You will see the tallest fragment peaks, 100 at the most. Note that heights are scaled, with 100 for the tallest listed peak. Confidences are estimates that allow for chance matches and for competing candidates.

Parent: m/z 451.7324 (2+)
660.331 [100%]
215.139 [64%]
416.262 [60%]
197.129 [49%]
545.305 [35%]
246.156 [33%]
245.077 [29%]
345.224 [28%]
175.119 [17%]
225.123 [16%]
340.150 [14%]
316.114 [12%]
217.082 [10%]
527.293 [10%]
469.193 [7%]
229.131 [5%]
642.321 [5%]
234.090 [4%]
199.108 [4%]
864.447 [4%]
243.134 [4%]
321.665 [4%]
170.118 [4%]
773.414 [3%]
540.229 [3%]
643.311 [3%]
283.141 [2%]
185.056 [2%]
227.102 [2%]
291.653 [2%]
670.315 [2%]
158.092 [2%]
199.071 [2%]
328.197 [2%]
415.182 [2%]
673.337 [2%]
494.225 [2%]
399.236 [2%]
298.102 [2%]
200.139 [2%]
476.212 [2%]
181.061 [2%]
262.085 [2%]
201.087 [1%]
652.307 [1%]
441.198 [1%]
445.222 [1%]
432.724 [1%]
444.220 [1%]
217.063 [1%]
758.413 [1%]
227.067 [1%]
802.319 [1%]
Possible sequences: {"EIDEAVAR": "high, 99%"}
PTMs: none
Calculated mass: 901.4505 Da
Matched intensity: 83%
Backbone bonds with an ion: 7 of 7
From protein: Adenosylhomocysteinase (ahcY, O67240)
Organism: Aquifex aeolicus
Neutral mass: 901.450 Da
Stretches of unproven order: none
Peak assignments: 175.119 y_1 | 246.156 y_2 | 345.224 y_3 | 416.262 y_4 | 545.305 y_5 | 660.331 y_6 | 773.414 y_7 | 243.134 b_2 | 158.092 y_1-17 | 229.131 y_2-17 | 328.197 y_3-17 | 399.236 y_4-17 | 527.293 y_5-18 | 642.321 y_6-18 | 321.665 y_6-18^2 | 225.123 b_2-18 | 340.150 b_3-18 | 469.193 b_4-18 | 540.229 b_5-18 | 215.139 a_2 | 201.087 internal EA | 217.082 internal DE-28 | 227.067 internal DE-18 | 245.077 internal DE | 298.102 internal DEA-18 | 316.114 internal DEA | 415.182 internal DEAV

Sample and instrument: Sample source (organism): Aquifex aeolicus. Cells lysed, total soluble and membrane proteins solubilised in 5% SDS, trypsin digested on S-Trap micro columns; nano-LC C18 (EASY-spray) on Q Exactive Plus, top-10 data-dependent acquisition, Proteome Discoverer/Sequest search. The sample: strain: VF5; material: cells; medium: SME mineral medium with H2/CO2 and thiosulfate; time: late exponential phase; extract: soluble fraction. Proteins were subjected to digestion with trypsin. Frag. method: HCD.